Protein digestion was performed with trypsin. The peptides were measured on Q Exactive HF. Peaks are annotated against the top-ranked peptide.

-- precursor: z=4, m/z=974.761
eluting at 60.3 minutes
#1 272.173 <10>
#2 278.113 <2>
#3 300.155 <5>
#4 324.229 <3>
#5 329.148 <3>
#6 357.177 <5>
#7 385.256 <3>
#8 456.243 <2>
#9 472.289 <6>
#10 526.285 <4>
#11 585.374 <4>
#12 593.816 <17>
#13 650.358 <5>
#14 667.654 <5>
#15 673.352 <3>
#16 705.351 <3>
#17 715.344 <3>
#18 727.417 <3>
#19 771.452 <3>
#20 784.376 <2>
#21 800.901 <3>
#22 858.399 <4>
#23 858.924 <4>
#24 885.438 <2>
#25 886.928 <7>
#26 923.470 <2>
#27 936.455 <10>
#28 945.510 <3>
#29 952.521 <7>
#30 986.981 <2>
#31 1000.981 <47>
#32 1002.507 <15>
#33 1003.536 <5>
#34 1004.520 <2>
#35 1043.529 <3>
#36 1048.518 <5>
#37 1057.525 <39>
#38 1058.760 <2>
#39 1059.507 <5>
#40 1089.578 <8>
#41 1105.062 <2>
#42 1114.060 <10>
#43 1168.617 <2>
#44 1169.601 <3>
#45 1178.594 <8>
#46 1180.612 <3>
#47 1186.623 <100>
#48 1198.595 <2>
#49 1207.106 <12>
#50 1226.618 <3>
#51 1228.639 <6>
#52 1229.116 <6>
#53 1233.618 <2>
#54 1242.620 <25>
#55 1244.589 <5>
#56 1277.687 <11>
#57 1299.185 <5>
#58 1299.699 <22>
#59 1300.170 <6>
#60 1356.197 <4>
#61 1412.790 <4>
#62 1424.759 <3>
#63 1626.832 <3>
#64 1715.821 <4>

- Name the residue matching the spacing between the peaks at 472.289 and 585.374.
  Gap 113.085: leucine or isoleucine (L/I), residue mass 113.084.

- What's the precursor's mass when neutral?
  3895.015 Da, found by subtracting 1.00728 from the m/z and multiplying the difference by 4.

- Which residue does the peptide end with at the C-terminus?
  Arginine [R].

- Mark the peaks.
  272.173 (y2) | 278.113 (b2) | 300.155 (int LEG) | 324.229 (int ILP) | 329.148 (int PSGS) | 385.256 (y3) | 472.289 (y4) | 585.374 (y5) | 593.816 (y11²⁺) | 650.358 (y12²⁺) | 667.654 (b17³⁺) | 705.351 (b18³⁺) | 771.452 (y6) | 784.376 (b6) | 800.901 (b13²⁺) | 886.928 (b15²⁺) | 936.455 (b16²⁺) | 945.510 (y8) | 1000.981 (b17²⁺) | 1048.518 (b18-H2O²⁺) | 1057.525 (b18²⁺) | 1089.578 (y10) | 1105.062 (b19-H2O²⁺) | 1114.060 (b19²⁺) | 1168.617 (y11-H2O) | 1169.601 (y11-NH3) | 1178.594 (b20²⁺) | 1186.623 (y11) | 1198.595 (b21-NH3²⁺) | 1207.106 (b21²⁺) | 1233.618 (b22-H2O²⁺) | 1242.620 (b22²⁺) | 1299.699 (y12) | 1412.790 (y13) | 1715.821 (b14)

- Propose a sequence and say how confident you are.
  YNLQQHETTRVMVDGVELLEGAILPSGSSWLSLPR
Certainty: 99%

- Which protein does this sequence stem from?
  Vitellogenin A (VgA, A0A1L5LBJ0, Locusta migratoria), residues 1088 to 1122.

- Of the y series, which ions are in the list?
  y2, y3, y4, y5, y6, y8, y10, y11, y12 and y13.

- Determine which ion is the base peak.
  The m/z 1186.623 peak is y11, meaning the last 11 residues (PSGSSWLSLPR), charge 1+.